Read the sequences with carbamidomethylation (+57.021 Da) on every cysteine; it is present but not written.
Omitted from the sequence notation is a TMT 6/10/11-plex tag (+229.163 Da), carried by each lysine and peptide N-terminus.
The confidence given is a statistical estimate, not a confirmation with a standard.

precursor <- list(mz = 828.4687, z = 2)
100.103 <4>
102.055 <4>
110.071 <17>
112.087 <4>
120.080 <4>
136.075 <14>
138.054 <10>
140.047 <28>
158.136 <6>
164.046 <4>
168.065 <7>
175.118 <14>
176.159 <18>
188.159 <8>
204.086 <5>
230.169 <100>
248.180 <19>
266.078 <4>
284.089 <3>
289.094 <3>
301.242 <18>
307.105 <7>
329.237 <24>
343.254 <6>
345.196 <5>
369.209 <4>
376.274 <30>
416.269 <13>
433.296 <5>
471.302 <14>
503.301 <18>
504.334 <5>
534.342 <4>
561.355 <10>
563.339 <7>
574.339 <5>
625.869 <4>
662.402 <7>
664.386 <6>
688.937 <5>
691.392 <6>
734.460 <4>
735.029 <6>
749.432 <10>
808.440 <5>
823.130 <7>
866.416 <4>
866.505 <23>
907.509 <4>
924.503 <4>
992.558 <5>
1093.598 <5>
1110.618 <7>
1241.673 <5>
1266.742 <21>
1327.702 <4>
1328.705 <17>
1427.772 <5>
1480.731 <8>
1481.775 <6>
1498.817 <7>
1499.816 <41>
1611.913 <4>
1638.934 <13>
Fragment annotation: imm(F) at 120.080; intact tag at 230.169; a1 at 301.242; b1 at 329.237; y1 at 376.274; b2 at 416.269; y2 at 504.334; y3 at 561.355; b3 at 563.339; y4 at 662.402; b4 at 664.386; y5 at 749.432; b6 at 808.440; b7 at 907.509; y8 at 992.558; y9 at 1093.598; y11 at 1327.702
Leading candidate: VSFTGSVSTGQK
How sure: confident, 99%
Modifications: only the fixed ones | Mass error: -4.1 ppm | Protein: Aldehyde dehydrogenase domain-containing protein (NEMVEDRAFT_v1g3850, A7T903) | Residues: 197-208 | Taxon: Nematostella vectensis | Neutral mass: 1654.923 Da | Stretches of unproven order: G5-S6

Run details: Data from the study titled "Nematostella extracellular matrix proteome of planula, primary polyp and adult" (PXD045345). Sample: Nematostella vectensis. Sample details: material: decellularized mesoglea (extracellular matrix). Proteins were cut into peptides with trypsin. Instrument | Q Exactive.